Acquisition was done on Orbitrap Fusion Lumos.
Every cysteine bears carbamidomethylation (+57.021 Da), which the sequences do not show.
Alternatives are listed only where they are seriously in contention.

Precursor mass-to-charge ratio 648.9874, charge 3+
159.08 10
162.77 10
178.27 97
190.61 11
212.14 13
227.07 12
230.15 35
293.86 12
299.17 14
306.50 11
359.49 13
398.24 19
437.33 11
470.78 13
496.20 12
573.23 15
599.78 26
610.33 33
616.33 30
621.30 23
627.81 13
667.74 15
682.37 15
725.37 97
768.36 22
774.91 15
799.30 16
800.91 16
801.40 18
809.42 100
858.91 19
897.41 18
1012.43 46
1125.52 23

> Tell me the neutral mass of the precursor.
M = (m/z − 1.00728) × 3 = 1943.940 Da.

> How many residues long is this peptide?
Peptide length = 16 residues.

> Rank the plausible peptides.
#1 TKS[Phospho]VPVKLDEFYSSHK (0.98)

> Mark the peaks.
mz,ion
809.42,y14-H3PO4²⁺
725.37,y12²⁺
1012.43,y8
230.15,b2
616.33,p-H3PO4³⁺
1125.52,y9
621.30,y5
768.36,y6
398.24,b4-H3PO4
897.41,y7
774.91,y13²⁺
682.37,internal PVKLDE
299.17,b3-H3PO4
212.14,b2-H2O

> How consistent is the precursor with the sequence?
The calculated m/z is 648.9871, so the error is +0.5 ppm.

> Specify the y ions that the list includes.
y5, y6, y7, y8, y9, y12 and y13.